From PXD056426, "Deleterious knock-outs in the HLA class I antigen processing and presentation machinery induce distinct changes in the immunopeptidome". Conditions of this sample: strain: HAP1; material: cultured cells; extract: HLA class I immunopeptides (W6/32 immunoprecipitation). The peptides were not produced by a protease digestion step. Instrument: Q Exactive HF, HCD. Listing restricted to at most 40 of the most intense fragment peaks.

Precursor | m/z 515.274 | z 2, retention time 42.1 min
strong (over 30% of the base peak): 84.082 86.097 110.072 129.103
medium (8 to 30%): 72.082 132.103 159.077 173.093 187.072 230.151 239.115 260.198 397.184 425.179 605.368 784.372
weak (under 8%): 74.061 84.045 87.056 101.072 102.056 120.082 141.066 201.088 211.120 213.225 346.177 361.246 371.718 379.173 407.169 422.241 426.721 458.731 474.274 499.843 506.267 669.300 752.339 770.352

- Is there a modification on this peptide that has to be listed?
  None to report.

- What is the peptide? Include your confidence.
  - GETHPFTKL 0.99

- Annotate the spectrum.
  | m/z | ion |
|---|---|
| 132.10 | y(1) |
| 260.20 | y(2) |
| 361.25 | y(3) |
| 605.37 | y(5) |
| 371.72 | y(6)²⁺ |
| 422.24 | y(7)²⁺ |
| 187.07 | b(2) |
| 425.18 | b(4) |
| 669.30 | b(6) |
| 770.35 | b(7) |
| 407.17 | b(4)-H2O |
| 752.34 | b(7)-H2O |
| 159.08 | a(2) |
| 397.18 | a(4) |
| 506.27 | prec-H2O²⁺ |
| 211.12 | int. TH-CO |
| 230.15 | int. TK |
| 239.12 | int. TH |
| 346.18 | int. PFT |
| 474.27 | int. PFTK |
| 74.06 | Imm-T |
| 84.05 | Imm-E-H2O |
| 84.08 | Imm-K-NH3 |
| 86.10 | Imm-L/I |
| 102.06 | Imm-E |
| 110.07 | Imm-H |
| 120.08 | Imm-F |

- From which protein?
  Leukotriene A-4 hydrolase (LTA4H, P09960), residues 358 to 366.